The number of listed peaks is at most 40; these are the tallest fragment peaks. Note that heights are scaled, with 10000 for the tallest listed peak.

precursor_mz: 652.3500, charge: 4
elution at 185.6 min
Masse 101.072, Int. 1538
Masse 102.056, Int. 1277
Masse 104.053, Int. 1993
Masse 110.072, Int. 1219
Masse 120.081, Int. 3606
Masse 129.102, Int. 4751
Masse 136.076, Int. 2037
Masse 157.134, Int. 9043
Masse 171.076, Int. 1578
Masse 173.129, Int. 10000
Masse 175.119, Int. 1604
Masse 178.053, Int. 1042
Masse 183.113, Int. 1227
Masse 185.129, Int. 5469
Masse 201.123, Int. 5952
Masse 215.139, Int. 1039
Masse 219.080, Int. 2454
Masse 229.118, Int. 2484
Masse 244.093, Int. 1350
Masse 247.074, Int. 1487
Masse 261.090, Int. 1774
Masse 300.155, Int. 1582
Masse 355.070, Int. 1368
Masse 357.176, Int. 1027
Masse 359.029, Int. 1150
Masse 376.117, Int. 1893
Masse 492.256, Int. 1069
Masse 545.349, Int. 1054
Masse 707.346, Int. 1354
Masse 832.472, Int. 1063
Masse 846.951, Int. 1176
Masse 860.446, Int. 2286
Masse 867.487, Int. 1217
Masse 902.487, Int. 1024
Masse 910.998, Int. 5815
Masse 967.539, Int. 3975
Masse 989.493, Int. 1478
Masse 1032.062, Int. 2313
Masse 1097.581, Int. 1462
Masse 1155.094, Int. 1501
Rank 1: LALDMEISAYRKLLEGEEERLK - almost certain
Modifications: none | Chemical formula: C114H192N30O37S | Error: -2.9 ppm | Matched intensity: 77% | Bond coverage: 10 of 21 | Protein match: Lamin-B1 (LMNB1, P20700) | Protein's organism: Homo sapiens | Order taken from the database: L1-A2, A9-L14, E17-K22
Peak assignments: 102.06 [imm E]; 104.05 [imm M]; 129.10 [y1-H2O]; 136.08 [imm Y]; 157.13 [a2]; 173.13 [internal IS-CO]; 183.11 [internal IS-H2O]; 185.13 [b2]; 201.12 [internal IS]; 219.08 [internal DM-CO]; 229.12 [internal LD]; 247.07 [internal DM]; 261.09 [internal ME]; 300.16 [internal ALD]; 376.12 [internal DME]; 860.45 [y7]; 867.49 [y14^2]; 902.49 [b16^2]; 911.00 [y15^2]; 967.54 [y16^2]; 989.49 [y8]; 1032.06 [y17^2]; 1097.58 [y18^2]; 1155.09 [y19^2]

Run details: This one is from Homo sapiens. Conditions of this sample: material: peripheral blood mononuclear cells; treatment: inflammatory stimulation; extract: nuclear proteins; method: Q Exactive LC-MS/MS. Proteins were subjected to digestion with trypsin. Acquired with HCD fragmentation.